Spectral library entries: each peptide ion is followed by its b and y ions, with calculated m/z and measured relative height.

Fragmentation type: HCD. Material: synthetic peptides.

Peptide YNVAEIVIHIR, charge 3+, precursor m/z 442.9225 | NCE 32
175.119 | 230 y1
213.135 | 128 y3²⁺
269.677 | 107 y4²⁺
278.114 | 589 b2
288.203 | 189 y2
319.211 | 133 y5²⁺
375.753 | 156 y6²⁺
377.182 | 54 b3
425.262 | 696 y3
440.274 | 74 y7²⁺
448.219 | 13 b4
475.793 | 162 y8²⁺
525.327 | 42 y9²⁺
538.346 | 947 y4
577.262 | 29 b5
582.348 | 6 y10²⁺
637.414 | 999 y5
690.346 | 16 b6
750.498 | 515 y6
879.541 | 369 y7
950.578 | 420 y8

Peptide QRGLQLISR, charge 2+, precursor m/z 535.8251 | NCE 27
175.119 | 881 y1
262.151 | 293 y2
285.167 | 441 b2
348.711 | 183 b6²⁺
375.235 | 295 y3
455.272 | 131 b4
488.319 | 270 y4
583.331 | 195 b5
616.378 | 186 y5
696.415 | 326 b6
786.483 | 999 y7
809.499 | 598 b7
896.531 | 522 b8

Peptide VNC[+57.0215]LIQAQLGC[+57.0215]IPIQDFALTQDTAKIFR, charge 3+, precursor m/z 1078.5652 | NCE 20
175.119 | 81 y1
322.187 | 34 y2
374.149 | 155 b3
487.233 | 204 b4
600.317 | 312 b5
728.376 | 176 b6
799.413 | 178 b7
827.433 | 78 y14²⁺
927.472 | 161 b8
932.502 | 372 y16²⁺
989.044 | 116 y17²⁺
1040.556 | 289 b9
1069.059 | 204 y18²⁺
1097.570 | 999 y19²⁺
1097.577 | 999 b10
1154.112 | 535 y20²⁺
1218.141 | 388 y21²⁺
1253.660 | 513 y22²⁺
1257.608 | 39 b11
1317.689 | 579 y23²⁺
1370.692 | 74 b12
1430.773 | 84 y25²⁺

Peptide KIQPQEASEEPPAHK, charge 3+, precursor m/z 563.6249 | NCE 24
147.113 | 60 y1
242.186 | 29 b2
275.161 | 369 y5²⁺
284.172 | 32 y2
298.182 | 31 b5²⁺
339.682 | 30 y6²⁺
362.703 | 109 b6²⁺
370.245 | 467 b3
398.222 | 103 b7²⁺
404.203 | 61 y7²⁺
441.738 | 70 b8²⁺
447.719 | 161 y8²⁺
452.262 | 104 y4
467.298 | 10 b4
483.238 | 92 y9²⁺
506.259 | 43 b9²⁺
547.759 | 29 y10²⁺
549.314 | 999 y5
570.780 | 141 b10²⁺
595.356 | 71 b5
619.307 | 20 b11²⁺
660.315 | 418 y12²⁺
678.357 | 194 y6
724.399 | 244 b6
771.881 | 65 b14²⁺
780.886 | 64 y14²⁺
795.436 | 199 b7
807.400 | 154 y7
882.468 | 90 b8
894.432 | 215 y8
965.469 | 48 y9
1011.511 | 162 b9
1094.511 | 25 y10
1140.553 | 119 b10

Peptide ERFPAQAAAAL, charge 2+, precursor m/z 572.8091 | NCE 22
132.102 | 74 y1
203.139 | 252 y2
274.176 | 59 y3
286.151 | 15 b2
345.213 | 23 y4
365.188 | 14 b6²⁺
400.706 | 142 b7²⁺
416.250 | 19 y5
433.219 | 18 b3
436.225 | 567 b8²⁺
471.743 | 999 b9²⁺
507.262 | 544 b10²⁺
544.309 | 8 y6
601.309 | 21 b5
712.399 | 11 y8
729.368 | 61 b6
800.405 | 76 b7
859.467 | 10 y9
871.442 | 178 b8
942.479 | 337 b9
1013.516 | 112 b10

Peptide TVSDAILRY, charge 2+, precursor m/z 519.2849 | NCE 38
182.081 | 23 y1
201.123 | 183 b2
288.155 | 16 b3
338.182 | 40 y2
451.266 | 78 y3
564.350 | 73 y4
635.388 | 375 y5
750.414 | 116 y6
837.446 | 999 y7
936.515 | 24 y8

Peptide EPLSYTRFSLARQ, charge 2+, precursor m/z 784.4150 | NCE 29
147.076 | 35 y1
227.103 | 11 b2
303.178 | 11 y2
340.187 | 5 b3
374.215 | 18 y3
427.219 | 5 b4
439.254 | 3 y7²⁺
487.299 | 11 y4
489.778 | 7 y8²⁺
571.309 | 10 y9²⁺
574.331 | 24 y5
614.825 | 14 y10²⁺
671.367 | 14 y11²⁺
691.330 | 3 b6
711.380 | 258 b12²⁺
719.894 | 999 y12²⁺
721.399 | 38 y6
847.431 | 10 b7
978.548 | 3 y8
1081.531 | 4 b9
1194.615 | 9 b10
1265.652 | 9 b11